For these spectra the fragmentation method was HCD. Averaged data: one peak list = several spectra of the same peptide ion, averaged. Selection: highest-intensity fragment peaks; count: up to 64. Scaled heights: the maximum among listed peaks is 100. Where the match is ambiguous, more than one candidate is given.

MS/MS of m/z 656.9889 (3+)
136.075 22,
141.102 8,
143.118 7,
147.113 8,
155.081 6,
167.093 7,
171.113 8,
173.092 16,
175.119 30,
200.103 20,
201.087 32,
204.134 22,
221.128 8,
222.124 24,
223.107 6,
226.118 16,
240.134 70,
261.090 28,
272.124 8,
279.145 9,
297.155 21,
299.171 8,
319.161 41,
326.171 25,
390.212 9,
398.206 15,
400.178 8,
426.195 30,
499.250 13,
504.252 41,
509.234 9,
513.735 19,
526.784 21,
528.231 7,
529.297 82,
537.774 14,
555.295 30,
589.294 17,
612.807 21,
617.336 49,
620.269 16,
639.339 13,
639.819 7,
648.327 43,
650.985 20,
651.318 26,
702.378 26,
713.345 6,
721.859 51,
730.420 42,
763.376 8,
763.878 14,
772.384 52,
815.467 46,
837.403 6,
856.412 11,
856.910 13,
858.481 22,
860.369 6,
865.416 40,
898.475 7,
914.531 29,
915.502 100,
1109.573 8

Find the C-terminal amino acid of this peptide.
That is arginine (R).

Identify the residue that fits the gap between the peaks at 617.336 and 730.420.
The gap is 113.084, which matches leucine or isoleucine (L/I), residue mass 113.084.

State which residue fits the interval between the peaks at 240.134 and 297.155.
Here the gap is 57.021, a match for glycine (G) with its residue mass of 57.021.

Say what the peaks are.
175.119 [y(1) +R] | 390.212 [y(3) +TN] | 504.252 [y(4) +N] | 617.336 [y(5) +L] | 730.420 [y(6) +L] | 858.481 [y(7) +Q] | 915.502 [y(8) +G] | 526.784 [y(9)^2+ +H] | 1109.573 [y(10) +G] | 555.295 [y(10)^2+] | 612.807 [y(11)^2+ +D] | 648.327 [y(12)^2+ +A] | 721.859 [y(13)^2+ +F] | 772.384 [y(14)^2+ +T] | 865.416 [y(16)^2+ +GE] | 240.134 [b(2) +Q(pyro)K] | 297.155 [b(3) +G] | 426.195 [b(4) +E] | 620.269 [b(12)^2+] | 898.475 [y(8)-NH3] | 639.819 [y(12)-NH3^2+] | 713.345 [y(13)-NH3^2+] | 763.376 [y(14)-H2O^2+] | 763.878 [y(14)-NH3^2+] | 856.412 [y(16)-H2O^2+] | 856.910 [y(16)-NH3^2+] | 222.124 [b(2)-H2O] | 223.107 [b(2)-NH3] | 279.145 [b(3)-H2O] | 509.234 [b(5)-H2O] | 398.206 [a(4)] | 650.985 [precursor-H2O^3+] | 651.318 [precursor-NH3^3+] | 299.171 [int GQL]

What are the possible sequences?
Q(pyro)KGETFADGHGQLLNTNR
Probability: 99%

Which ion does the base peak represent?
Ion y(8) is the peak at m/z 915.502: the last 8 residues (GQLLNTNR), charge 1+.

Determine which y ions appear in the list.
y1, y3, y4, y5, y6, y7, y8, y9, y10, y11, y12, y13, y14 and y16.

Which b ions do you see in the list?
b2, b3, b4 and b12.